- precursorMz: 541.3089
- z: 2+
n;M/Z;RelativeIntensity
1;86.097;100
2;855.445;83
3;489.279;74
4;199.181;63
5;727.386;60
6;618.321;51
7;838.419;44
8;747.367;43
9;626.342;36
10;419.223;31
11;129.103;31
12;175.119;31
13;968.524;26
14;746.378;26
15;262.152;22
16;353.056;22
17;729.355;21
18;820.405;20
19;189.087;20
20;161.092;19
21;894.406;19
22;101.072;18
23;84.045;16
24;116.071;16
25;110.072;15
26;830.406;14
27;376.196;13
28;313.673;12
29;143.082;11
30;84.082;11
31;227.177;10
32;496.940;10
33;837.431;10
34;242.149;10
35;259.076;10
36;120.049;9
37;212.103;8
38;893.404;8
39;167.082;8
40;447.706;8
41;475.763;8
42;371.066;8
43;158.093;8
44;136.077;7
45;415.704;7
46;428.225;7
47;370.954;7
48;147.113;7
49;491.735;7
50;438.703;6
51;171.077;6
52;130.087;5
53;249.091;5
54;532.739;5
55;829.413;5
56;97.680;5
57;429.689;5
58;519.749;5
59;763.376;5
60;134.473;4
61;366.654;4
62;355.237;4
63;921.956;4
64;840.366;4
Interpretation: IIQTHSNIR
Posterior probability: 0.99
Modified residues: none
Precursor error: -0.7 ppm
Share of listed intensity explained: 56%
Cleavages seen: 6 of 8
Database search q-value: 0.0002
Source protein: Glycosyltransferase family 4 protein (HWQ14_12980, A0A7H8UF14)
Location: 207-215
Residues whose order the peaks leave open: S6-I8
Marked peaks:
84.045 imm(Q-17)
86.097 imm(L/I)
101.072 imm(Q)
110.072 imm(H)
158.093 y_1-17
175.119 y_1
199.181 a_2
227.177 b_2
242.149 int. IQ
313.673 y_5^2
355.237 b_3
419.223 y_7-18^2
428.225 y_7^2
475.763 y_8-18^2
489.279 y_4
626.342 y_5
727.386 y_6
837.431 y_7-18
838.419 y_7-17
855.445 y_7
968.524 y_8

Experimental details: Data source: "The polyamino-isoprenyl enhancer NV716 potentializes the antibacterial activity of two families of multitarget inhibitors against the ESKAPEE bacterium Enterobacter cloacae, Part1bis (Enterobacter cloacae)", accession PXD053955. The biological material was derived from Enterobacter cloacae. The sample: strain: ATCC 23355; material: cell lysate; extract: streptavidin enrichment of click-labelled proteins. Protease: trypsin. The instrument used was Q Exactive Plus. The peak lists were processed by MaxQuant, which moves fragments of known charge to their 1+ m/z.